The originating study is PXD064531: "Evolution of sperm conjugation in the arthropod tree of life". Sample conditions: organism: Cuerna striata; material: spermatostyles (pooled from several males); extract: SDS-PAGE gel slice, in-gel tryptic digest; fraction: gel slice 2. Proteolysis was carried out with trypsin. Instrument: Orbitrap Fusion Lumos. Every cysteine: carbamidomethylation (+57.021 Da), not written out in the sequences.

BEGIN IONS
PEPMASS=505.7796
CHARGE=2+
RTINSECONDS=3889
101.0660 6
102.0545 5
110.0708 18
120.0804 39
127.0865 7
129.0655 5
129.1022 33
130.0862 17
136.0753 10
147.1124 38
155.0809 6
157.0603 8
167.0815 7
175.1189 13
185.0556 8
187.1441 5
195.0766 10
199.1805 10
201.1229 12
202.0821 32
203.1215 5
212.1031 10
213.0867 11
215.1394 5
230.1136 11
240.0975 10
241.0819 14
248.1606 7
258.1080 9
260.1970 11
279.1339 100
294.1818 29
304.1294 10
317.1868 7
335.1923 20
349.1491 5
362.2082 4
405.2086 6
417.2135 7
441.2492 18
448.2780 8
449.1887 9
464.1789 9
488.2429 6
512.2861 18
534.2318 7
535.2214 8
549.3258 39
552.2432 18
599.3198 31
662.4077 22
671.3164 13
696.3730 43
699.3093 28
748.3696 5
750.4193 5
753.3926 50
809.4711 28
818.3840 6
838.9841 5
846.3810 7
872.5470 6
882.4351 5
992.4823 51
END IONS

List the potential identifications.
SNFLTISTK
Conf.: high

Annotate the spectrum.
147.11 y1, 248.16 y2, 335.19 y3, 448.28 y4, 549.33 y5, 662.41 y6, 809.47 y7, 202.08 b2, 349.15 b3, 129.10 y1-H2O, 130.09 y1-NH3, 317.19 y3-H2O, 185.06 b2-NH3, 362.21 int(FLT), 120.08 immonium F

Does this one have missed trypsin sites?
Zero missed sites.

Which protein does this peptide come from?
Uncharacterized protein (g.46791, A0A1B6G8A1, Cuerna arida), residues 215 to 223.

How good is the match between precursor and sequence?
A theoretical m/z of 505.7795 puts the error at +0.2 ppm.